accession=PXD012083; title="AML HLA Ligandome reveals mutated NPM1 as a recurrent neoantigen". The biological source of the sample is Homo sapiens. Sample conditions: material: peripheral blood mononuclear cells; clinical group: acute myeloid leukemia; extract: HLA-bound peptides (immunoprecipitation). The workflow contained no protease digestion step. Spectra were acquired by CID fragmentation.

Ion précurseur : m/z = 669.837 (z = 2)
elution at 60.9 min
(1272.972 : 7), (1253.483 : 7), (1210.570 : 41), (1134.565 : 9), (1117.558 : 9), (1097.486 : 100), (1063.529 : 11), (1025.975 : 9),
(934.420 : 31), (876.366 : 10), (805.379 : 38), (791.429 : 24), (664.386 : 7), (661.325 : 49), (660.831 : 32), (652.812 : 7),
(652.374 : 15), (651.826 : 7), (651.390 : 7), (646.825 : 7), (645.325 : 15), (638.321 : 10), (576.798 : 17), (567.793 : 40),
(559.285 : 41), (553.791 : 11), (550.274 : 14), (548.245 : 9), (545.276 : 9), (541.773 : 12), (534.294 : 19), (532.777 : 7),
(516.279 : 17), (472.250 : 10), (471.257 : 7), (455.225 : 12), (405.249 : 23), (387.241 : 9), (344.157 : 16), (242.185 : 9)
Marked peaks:
* 242.185 = b2
* 344.157 = internal TGNA
* 387.241 = b3-H2O
* 405.249 = b3
* 516.279 = b4-H2O
* 534.294 = b4
* 548.245 = y5
* 559.285 = b10-NH3(2+)
* 567.793 = b10(2+)
* 645.325 = b5-H2O
* 660.831 = prec-H2O(2+)
* 661.325 = prec-NH3(2+)
* 791.429 = b6
* 805.379 = y7
* 934.420 = y8
* 1063.529 = b9
* 1097.486 = y9
* 1117.558 = b10-NH3
* 1134.565 = b10
* 1210.570 = y10
Suggested sequence: KLYEEKTGNAW
Est. probability: 99%
Modifications: none
Matched intensity: 74%
Bonds covered: 7 of 10
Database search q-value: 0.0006
From protein: Poly [ADP-ribose] polymerase 1 (PARP1, P09874)
Location: 616-626
Measured neutral mass: 1337.659 Da
Residues whose order the peaks leave open: E5-K6, T7-N9